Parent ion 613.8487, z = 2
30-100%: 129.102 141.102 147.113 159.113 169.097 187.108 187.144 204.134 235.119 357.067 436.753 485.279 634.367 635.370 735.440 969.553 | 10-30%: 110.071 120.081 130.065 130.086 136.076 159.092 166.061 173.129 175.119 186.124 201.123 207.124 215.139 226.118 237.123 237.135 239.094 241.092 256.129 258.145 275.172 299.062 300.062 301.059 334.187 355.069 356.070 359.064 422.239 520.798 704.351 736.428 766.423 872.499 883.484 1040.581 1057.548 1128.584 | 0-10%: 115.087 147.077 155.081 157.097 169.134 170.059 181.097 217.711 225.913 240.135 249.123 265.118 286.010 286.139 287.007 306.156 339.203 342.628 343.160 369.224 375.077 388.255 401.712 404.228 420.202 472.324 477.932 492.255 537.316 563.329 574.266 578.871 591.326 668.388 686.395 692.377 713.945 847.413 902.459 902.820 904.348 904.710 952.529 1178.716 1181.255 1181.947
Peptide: SVAPHVTIFAGK
How sure: very strong, 99%
Also possible: none in contention
PTMs: none; Chemical formula: C57H91N15O15; Mass error: +0.8 ppm; Bond coverage: 10 of 11; Protein's organism: Phaffia rhodozyma; Neutral mass: 1225.683 Da
What each peak is:
- 110.071: immonium H
- 120.081: immonium F
- 129.102: y1-H2O
- 130.086: y1-NH3
- 147.113: y1
- 159.113: a2
- 169.097: b2-H2O
- 173.129: VT-CO internal
- 186.124: y2-H2O
- 187.108: b2
- 187.144: TI-CO internal
- 201.123: VT internal
- 204.134: y2
- 207.124: PH-CO internal
- 215.139: TI internal
- 235.119: PH internal
- 237.135: HV internal
- 240.135: b3-H2O
- 258.145: b3
- 275.172: y3
- 306.156: APH internal
- 334.187: PHV internal
- 404.228: y4-H2O
- 422.239: y4
- 436.753: y8(2+)
- 485.279: y9(2+)
- 492.255: b5
- 520.798: y10(2+)
- 563.329: a6
- 591.326: b6
- 692.377: b7
- 735.440: y7
- 872.499: y8
- 952.529: b9
- 969.553: y9
- 1040.581: y10

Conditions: Organism of origin: Phaffia rhodozyma. The sample: strain: CBS 6938; genotype: wild type; material: cells; time: 12 h culture; extract: K-ε-GG ubiquitin remnant peptide enrichment. Digest: trypsin. Instrument = Q Exactive HF-X; fragmentation = HCD.